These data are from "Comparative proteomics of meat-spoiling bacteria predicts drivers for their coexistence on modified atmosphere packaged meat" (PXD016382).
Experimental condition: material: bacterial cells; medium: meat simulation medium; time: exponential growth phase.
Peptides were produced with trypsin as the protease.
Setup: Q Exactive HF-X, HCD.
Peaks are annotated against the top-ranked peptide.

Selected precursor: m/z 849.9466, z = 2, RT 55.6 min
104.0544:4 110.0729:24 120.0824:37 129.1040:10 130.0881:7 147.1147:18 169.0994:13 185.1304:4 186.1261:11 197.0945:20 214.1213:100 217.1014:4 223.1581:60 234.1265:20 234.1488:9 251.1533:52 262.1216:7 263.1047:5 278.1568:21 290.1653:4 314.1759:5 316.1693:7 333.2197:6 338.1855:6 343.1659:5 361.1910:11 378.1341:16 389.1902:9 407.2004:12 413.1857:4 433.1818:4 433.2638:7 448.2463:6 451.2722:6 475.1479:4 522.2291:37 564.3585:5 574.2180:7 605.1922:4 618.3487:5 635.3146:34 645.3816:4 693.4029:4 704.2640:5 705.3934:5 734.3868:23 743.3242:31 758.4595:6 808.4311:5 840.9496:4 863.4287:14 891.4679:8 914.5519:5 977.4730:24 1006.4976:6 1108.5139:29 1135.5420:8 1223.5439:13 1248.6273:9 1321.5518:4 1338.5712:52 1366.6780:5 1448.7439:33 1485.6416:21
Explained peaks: y1 +K 147.11 | y2 +S 234.15 | y3 +V 333.22 | y4 +D 448.25 | y6 +GL 618.35 | y7 +S 705.39 | y8 +W 891.47 | y9 +D 1006.50 | y10 +E 1135.54 | y11 +L 1248.63 | y13 +SI 1448.74 | b2 +HI 251.15 | b3 +S 338.19 | b4 +I 451.27 | b5 +L 564.36 | b6 +E 693.40 | b7 +D 808.43 | b12 1366.68 | y1-H2O 129.10 | y1-NH3 130.09 | b4-H2O 433.26 | a2 223.16 | parent-H2O(2+) 840.95 | imm. H 110.07
Sequence: HISILEDWSGLDVSK
P(correct): 0.99
Elemental formula: C76H119N19O25
Calculated mass: 1697.8625 Da
Error: +9.5 ppm
Backbone bonds with an ion: 12 of 14
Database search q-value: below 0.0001
From protein: dextransucrase (KIJ07_01180, A0ABS7V231)
Protein positions: 554-568
Precursor neutral mass: 1697.879 Da
Residues whose order the peaks leave open: H1-I2, G10-L11